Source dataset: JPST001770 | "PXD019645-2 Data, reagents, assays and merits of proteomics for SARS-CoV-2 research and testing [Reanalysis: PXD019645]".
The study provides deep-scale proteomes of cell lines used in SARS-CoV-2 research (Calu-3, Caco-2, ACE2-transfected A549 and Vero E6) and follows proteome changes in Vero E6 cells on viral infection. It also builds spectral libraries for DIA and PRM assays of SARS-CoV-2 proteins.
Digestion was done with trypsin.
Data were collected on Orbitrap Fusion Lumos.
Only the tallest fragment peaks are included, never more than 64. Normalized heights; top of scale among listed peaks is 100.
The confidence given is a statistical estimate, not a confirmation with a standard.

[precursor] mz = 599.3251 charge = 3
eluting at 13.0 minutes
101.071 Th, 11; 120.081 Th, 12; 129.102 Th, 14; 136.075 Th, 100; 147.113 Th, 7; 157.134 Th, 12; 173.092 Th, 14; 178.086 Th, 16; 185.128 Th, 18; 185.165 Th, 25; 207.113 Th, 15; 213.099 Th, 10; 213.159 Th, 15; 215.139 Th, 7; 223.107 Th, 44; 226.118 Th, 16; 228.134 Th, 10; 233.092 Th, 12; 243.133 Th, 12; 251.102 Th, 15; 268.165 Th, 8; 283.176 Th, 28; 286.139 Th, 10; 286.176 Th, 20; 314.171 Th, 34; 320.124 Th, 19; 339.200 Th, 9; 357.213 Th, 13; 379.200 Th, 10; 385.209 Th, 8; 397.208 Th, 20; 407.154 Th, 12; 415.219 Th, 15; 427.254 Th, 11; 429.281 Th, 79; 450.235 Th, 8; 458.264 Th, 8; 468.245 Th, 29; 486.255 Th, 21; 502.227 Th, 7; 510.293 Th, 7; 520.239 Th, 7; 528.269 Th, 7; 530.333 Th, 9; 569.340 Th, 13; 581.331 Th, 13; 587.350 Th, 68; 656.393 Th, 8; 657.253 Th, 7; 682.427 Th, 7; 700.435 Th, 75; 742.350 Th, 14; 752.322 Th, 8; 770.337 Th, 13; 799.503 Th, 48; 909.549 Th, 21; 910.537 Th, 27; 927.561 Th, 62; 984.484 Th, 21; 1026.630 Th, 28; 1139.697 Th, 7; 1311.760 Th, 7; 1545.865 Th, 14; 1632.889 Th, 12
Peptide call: YSSFGDLVQVLGTPGKK [very high, 99%]
PTMs: none
Intensity explained: 67%
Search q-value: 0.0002
Observed mass: 1794.953 Da
Fragment annotation: 136.075 is imm. Y, 429.281 is y(4), 700.435 is y(7), 587.350 is y(6), 927.561 is y(9), 799.503 is y(8), 223.107 is a(2), 283.176 is int. PGK, 1026.630 is y(10), 910.537 is y(9)-NH3, 185.165 is int. LV-CO, 909.549 is y(9)-H2O, 320.124 is b(3)-H2O, 251.102 is b(2), 213.159 is int. LV, 129.102 is y(1)-H2O, 1545.865 is y(15), 770.337 is b(7), 569.340 is y(6)-H2O, 407.154 is int. SFGD, 233.092 is b(2)-H2O, 1632.889 is y(16), 120.081 is imm. F, 101.071 is imm. Q, 286.139 is int. GDL, 228.134 is int. VQ, 530.333 is y(5), 752.322 is b(7)-H2O, 385.209 is int. GDLV, 657.253 is b(6), 147.113 is y(1), 1311.760 is y(13), 682.427 is y(7)-H2O